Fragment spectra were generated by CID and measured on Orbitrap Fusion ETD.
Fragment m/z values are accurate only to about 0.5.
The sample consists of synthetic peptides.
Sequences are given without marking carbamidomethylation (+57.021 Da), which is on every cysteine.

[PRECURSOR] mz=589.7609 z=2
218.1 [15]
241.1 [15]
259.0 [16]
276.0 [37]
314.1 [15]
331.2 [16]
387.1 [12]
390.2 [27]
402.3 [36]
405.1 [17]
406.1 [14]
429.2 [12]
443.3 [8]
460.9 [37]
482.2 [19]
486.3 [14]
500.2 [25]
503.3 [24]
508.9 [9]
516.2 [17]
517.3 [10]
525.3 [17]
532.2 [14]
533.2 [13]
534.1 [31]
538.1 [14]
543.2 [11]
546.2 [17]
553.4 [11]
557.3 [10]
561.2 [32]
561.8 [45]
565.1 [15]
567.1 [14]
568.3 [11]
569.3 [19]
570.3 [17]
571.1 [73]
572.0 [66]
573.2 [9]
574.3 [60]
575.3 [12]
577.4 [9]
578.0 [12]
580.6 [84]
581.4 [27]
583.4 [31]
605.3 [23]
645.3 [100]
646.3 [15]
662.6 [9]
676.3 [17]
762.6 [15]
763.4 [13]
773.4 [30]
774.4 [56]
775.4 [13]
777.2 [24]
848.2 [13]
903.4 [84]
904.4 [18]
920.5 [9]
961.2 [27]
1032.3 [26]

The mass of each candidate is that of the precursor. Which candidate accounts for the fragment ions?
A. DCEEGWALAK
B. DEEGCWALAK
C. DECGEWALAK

A
Matches among the b and y ions: 14 for A, 8 for B and 10 for C.

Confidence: 99%
Peak identities:
218.1	y2
276.0	b2
331.2	y3
387.1	b3-H2O
402.3	y4
405.1	b3
532.2	y9 2+
534.1	b4
580.6	prec-H2O 2+
645.3	y6
646.3	y6 M+1
774.4	y7
775.4	y7 M+1
777.2	b6
848.2	b7
903.4	y8
904.4	y8 M+1
1032.3	b9